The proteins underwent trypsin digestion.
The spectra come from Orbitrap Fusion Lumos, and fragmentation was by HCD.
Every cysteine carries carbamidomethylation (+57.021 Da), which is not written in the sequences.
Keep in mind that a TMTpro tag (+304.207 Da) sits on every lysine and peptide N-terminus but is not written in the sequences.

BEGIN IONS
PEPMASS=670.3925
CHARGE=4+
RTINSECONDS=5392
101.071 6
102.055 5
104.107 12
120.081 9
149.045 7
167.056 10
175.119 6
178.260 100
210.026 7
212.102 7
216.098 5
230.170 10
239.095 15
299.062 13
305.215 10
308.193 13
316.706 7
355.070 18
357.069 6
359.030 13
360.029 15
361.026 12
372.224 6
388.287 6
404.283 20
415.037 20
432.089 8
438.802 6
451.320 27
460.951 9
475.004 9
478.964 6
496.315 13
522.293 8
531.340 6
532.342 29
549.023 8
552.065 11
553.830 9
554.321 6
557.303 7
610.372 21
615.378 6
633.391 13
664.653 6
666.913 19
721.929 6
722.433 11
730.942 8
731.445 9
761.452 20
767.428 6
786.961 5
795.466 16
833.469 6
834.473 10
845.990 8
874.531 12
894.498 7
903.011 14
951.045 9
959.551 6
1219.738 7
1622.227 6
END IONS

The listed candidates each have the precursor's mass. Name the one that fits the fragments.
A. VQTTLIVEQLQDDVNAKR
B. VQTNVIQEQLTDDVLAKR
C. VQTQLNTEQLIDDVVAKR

C. The counts of b and y ions that match are 4 for A, 4 for B and 17 for C.

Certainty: 99%
Matched peaks:
* 175.119 = y1
* 438.802 = y5²⁺
* 496.315 = y6²⁺
* 553.830 = y7²⁺
* 1219.738 = y8
* 610.372 = y8²⁺
* 666.913 = y9²⁺
* 730.942 = y10²⁺
* 795.466 = y11²⁺
* 845.990 = y12²⁺
* 903.011 = y13²⁺
* 959.551 = y14²⁺
* 404.283 = b1
* 532.342 = b2
* 633.391 = b3
* 761.452 = b4
* 874.531 = b5
* 722.433 = y10-NH3²⁺
* 894.498 = y13-NH3²⁺
* 951.045 = y14-NH3²⁺
* 615.378 = b3-H2O
* 101.071 = Imm-Q
* 102.055 = Imm-E
* 305.215 = tag ion
* 731.445 = y10²⁺ 13C